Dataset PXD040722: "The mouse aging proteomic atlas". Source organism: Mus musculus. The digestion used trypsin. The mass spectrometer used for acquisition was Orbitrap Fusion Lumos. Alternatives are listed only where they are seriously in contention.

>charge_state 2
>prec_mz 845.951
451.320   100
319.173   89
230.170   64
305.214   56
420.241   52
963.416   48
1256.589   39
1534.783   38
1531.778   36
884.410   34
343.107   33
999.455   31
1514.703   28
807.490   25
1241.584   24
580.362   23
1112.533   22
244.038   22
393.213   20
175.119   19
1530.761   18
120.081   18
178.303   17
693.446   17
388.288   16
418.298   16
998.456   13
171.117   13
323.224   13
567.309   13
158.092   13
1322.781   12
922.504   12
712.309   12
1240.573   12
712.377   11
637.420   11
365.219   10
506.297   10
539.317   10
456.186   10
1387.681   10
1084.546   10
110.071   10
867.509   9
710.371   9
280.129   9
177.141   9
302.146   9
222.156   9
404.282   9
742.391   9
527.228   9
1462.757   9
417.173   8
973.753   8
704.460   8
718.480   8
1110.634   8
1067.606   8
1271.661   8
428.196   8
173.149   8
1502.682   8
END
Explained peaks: 120.081 [immonium F] | 305.214 [intact tag] | 420.241 [b1] | 451.320 [y1] | 539.317 [a2] | 567.309 [b2] | 580.362 [y2] | 693.446 [y3] | 807.490 [y4] | 884.410 [b4] | 998.456 [b5] | 1240.573 [b7] | 1271.661 [y7]
Ranked matches:
- (tmtpro)-DFW(ox)DNLEK(tmtpro): 75%
Neutral mass: 1689.887 Da